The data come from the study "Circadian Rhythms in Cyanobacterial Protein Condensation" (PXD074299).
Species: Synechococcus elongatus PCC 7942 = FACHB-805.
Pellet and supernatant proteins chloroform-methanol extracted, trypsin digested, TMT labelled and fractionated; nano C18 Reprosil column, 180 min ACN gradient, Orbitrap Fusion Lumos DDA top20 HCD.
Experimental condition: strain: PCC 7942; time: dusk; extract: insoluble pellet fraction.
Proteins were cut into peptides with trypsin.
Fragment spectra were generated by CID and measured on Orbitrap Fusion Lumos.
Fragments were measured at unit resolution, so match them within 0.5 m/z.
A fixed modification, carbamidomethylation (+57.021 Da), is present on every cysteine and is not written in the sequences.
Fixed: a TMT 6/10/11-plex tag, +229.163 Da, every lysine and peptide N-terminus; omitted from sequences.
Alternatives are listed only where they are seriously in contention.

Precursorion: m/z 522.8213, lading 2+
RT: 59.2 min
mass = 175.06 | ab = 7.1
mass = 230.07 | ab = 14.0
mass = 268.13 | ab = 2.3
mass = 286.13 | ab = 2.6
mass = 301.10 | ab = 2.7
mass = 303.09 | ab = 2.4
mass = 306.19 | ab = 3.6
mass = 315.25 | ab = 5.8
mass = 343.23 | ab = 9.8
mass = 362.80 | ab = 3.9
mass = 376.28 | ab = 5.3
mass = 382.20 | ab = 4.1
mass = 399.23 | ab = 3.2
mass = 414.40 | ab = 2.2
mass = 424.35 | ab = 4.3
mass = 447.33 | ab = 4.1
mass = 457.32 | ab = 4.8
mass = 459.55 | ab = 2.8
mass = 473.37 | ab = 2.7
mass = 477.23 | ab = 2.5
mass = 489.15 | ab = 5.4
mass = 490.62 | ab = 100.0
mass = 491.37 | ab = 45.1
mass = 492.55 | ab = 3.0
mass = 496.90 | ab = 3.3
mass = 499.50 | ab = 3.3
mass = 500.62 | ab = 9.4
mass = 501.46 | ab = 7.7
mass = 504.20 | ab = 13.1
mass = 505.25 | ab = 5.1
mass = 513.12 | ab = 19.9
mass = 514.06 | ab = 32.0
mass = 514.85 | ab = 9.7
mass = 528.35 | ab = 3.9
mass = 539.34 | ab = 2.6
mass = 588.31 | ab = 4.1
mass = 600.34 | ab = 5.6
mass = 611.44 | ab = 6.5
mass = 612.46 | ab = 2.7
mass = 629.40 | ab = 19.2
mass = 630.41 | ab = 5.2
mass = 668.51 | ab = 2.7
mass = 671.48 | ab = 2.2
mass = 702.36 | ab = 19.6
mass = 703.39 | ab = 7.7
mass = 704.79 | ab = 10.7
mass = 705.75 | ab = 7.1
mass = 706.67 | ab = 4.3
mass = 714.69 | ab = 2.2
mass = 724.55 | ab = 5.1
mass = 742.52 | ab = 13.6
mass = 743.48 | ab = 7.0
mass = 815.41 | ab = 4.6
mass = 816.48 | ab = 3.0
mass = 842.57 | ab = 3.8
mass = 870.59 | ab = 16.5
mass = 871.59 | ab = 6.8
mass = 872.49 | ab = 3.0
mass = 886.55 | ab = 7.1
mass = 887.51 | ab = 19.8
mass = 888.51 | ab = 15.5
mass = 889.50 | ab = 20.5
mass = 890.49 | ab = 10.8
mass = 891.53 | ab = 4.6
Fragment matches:
175.06,y1+ +R
303.09,y2+ +Q
588.31,y5+ +ATL
702.36,y6+ +N
343.23,b1+ +L
457.32,b2+ +N
528.35,b3+ +A
629.40,b4+ +T
742.52,b5+ +L
870.59,b6+ +Q
399.23,y3-NH3+
611.44,b4-H2O+
724.55,b5-H2O+
315.25,a1+
842.57,a6+
514.06,precursor-H2O++
630.41,b4+ isotope
703.39,y6+ isotope
743.48,b5+ isotope
871.59,b6+ isotope
Peptide candidates:
1. LNATLQR (99%)
Modifications: only the fixed ones
Calculated mass: 1043.6290 Da
Precursor mass error: -0.9 ppm
Bonds covered: 6 of 6
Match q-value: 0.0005
Measured neutral mass: 1043.628 Da
Order not fixed by the main ion series: none